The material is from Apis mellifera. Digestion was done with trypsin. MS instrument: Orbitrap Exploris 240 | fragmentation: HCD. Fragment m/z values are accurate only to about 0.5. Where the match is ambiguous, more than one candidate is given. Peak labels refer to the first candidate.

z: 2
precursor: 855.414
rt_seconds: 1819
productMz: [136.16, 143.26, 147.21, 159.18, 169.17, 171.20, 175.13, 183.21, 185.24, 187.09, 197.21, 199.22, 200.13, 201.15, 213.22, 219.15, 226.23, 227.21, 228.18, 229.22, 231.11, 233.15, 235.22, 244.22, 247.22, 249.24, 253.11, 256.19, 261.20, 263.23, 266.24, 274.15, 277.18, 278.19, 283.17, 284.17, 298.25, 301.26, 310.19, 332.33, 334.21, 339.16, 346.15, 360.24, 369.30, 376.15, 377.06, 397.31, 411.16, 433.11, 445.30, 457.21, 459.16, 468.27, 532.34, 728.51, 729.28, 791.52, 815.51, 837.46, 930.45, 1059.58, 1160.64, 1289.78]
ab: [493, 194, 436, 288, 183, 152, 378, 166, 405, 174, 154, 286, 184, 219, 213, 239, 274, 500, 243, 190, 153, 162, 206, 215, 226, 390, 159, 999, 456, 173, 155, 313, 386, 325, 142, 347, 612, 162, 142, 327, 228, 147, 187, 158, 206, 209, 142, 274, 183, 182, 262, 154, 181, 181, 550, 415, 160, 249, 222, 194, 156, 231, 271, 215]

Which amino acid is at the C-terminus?
Lysine, written K.

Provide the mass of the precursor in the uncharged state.
Mass (neutral) 1708.813 Da, computed as (m/z − 1.00728) × 2.

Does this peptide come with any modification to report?
Negative.

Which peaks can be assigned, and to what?
y1 (147.21); y2 (261.20); y3 (332.33); y4 (445.30); y5 (532.34); y7 (728.51); y8 (815.51); y9 (930.45); y10 (1059.58); y11 (1160.64); y12 (1289.78); b2 (175.13); b3 (274.15); y2-17 (244.22); b3-18 (256.19)

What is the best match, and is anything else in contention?
SSVFETEDSPVSLANK (confidence 0.99)